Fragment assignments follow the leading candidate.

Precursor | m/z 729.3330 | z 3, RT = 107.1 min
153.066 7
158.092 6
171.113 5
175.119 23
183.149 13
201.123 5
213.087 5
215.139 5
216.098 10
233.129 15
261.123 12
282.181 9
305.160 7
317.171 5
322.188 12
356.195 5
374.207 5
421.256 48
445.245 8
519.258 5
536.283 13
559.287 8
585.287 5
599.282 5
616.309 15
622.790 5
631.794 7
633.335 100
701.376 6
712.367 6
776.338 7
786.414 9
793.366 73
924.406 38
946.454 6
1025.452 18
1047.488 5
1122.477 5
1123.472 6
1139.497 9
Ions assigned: 175.119 y1, 322.188 y2, 421.256 y3, 536.283 y4, 633.335 y5, 317.171 y5^2, 793.366 y6, 924.406 y7, 1025.452 y8, 1139.497 y9, 261.123 b2, 374.207 b3, 445.245 b4, 559.287 b5, 616.309 b6, 786.414 b8, 1047.488 b10, 158.092 y1-17, 305.160 y2-17, 519.258 y4-17, 776.338 y6-17, 1122.477 y9-17, 356.195 b3-18, 599.282 b6-17, 712.367 b7-17, 233.129 a2, 171.113 GL internal, 213.087 PD internal, 216.098 TN internal, 282.181 PIA internal, 1123.472 y9-17 13C
Suggested sequence: YPIANGLGC[Carbamidomethyl]TNTMC[Carbamidomethyl]PDVFR [near certain]
Modifications: carbamidomethylation on C9 and carbamidomethylation on C14 | Chemical formula: C93H144N26O29S3 | Theoretical neutral mass: 2184.9755 Da | Matched intensity: 89% | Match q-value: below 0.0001 | From protein: Alanine--glyoxylate aminotransferase 2, mitochondrial (LOC127370292, A0A8C4HAX1) | Protein positions: 220-238 | Protein's organism: Dicentrarchus labrax | Precursor neutral mass: 2184.977 Da

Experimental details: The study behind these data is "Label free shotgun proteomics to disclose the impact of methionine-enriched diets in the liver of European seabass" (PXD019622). Sample organism: Dicentrarchus labrax. Sample details: material: liver; time: 85 days of feeding. Protein digestion was performed with trypsin. Acquisition instrument: Q Exactive.